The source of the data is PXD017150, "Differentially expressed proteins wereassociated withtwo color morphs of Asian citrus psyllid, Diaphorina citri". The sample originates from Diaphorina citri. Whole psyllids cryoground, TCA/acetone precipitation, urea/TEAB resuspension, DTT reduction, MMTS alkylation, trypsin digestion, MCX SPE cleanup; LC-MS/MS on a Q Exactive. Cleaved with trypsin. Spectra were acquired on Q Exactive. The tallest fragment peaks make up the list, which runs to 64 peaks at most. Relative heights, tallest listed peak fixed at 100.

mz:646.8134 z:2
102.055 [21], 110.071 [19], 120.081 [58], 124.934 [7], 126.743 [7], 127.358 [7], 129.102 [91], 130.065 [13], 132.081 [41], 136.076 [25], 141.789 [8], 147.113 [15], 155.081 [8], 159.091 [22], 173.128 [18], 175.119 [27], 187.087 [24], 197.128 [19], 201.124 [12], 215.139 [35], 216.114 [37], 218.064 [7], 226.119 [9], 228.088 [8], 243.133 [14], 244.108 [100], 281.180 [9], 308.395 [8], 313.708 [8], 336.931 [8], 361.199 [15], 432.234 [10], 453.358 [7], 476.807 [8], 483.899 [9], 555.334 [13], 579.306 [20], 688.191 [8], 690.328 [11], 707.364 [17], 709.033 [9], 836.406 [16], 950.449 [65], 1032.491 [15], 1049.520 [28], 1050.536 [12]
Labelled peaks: y1 +R (175.119), y2 +W (361.199), y3 +A (432.234), y4 +F (579.306), y5 +Q (707.364), y6 +E (836.406), y7 +N (950.449), y8 +V (1049.520), b2 +GW (244.108), y5-NH3 (690.328), y8-NH3 (1032.491), a2 (216.114), imm(E) (102.055), imm(F) (120.081), imm(W) (159.091)
Possible sequences:
- GWVNEQFAWR	near certain
Formula: C61H81N17O15
Calculated mass: 1291.6098 Da
Precursor error: +1.9 ppm
Intensity explained: 49%
Backbone bonds with an ion: 8 of 9
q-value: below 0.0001
Observed mass: 1291.612 Da
Order taken from the database: G1-W2